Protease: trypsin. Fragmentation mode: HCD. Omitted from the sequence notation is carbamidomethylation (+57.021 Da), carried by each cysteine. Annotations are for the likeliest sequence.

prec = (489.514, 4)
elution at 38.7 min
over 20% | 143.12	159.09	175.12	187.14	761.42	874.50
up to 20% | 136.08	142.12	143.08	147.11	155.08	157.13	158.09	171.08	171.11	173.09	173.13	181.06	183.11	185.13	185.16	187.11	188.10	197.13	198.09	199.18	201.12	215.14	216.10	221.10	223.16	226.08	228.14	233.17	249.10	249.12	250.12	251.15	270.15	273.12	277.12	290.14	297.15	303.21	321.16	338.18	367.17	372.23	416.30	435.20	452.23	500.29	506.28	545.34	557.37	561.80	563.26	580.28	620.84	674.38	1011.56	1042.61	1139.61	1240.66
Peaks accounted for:
175.12	y1 +R
303.21	y2 +K
416.30	y3 +I
545.34	y4 +E
674.38	y5 +E
761.42	y6 +S
874.50	y7 +L
1011.56	y8 +H
506.28	y8^2+
1139.61	y9 +Q
1240.66	y10 +T
620.84	y10^2+
215.14	b2 +TL
158.09	y1-NH3
561.80	y9-NH3^2+
197.13	b2-H2O
187.14	a2
173.13	int TV-CO
183.11	int TV-H2O
188.10	int NT-CO
198.09	int NT-H2O
201.12	int TV
216.10	int NT
223.16	int HL-CO
228.14	int LN
251.15	int HL
338.18	int HLS
367.17	int TQH
159.09	imm(W)
Top candidate: TLNTVWTQHLSEEIKR (confidence 99%)
Mods: none; Formula: C86H139N25O27; Calculated monoisotopic mass: 1954.0272 Da; Intensity explained: 58%; Backbone bonds with an ion: 11 of 15; Observed mass: 1954.027 Da; Residues the ladder does not order: T1-L2, N3-W6